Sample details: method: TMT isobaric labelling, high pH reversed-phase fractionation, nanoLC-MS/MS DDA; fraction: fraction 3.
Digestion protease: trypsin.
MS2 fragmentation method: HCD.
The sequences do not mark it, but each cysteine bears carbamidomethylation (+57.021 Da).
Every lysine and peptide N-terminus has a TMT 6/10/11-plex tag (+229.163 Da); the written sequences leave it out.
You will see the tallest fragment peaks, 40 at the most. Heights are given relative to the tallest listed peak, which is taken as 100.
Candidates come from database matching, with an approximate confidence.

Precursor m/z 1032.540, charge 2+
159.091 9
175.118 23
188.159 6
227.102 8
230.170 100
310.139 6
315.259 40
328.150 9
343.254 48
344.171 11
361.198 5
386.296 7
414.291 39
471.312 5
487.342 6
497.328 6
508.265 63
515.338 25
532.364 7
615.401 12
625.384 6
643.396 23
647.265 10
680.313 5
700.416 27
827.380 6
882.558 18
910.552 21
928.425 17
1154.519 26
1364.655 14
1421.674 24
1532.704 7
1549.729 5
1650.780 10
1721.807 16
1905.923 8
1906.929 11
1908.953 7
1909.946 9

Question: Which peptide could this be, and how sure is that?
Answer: IATQGPLPETFGDFWR, 0.99

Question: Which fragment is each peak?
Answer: imm. W (159.091), y1 (175.118), int PE (227.102), cleaved tag (230.170), int PET-H2O (310.139), a1 (315.259), int PET (328.150), b1 (343.254), y2-NH3 (344.171), y2 (361.198), a2 (386.296), b2 (414.291), a3 (487.342), b3-H2O (497.328), y3 (508.265), b3 (515.338), a4 (615.401), b4-H2O (625.384), b4 (643.396), int PETFGD (647.265), y5 (680.313), b5 (700.416), y6 (827.380), a7 (882.558), b7 (910.552), y7 (928.425), y9 (1154.519), y11 (1364.655), y12 (1421.674), y13-NH3 (1532.704), y13 (1549.729), y14 (1650.780), y15 (1721.807)

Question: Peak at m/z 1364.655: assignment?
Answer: The peak at m/z 1364.655 is y11: the last 11 residues (PLPETFGDFWR), charge 1+.

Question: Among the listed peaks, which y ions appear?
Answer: y1, y2, y3, y5, y6, y7, y9, y11, y12, y13, y14 and y15.

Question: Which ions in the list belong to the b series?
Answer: b1, b2, b3, b4, b5 and b7.

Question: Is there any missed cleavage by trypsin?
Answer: There are none.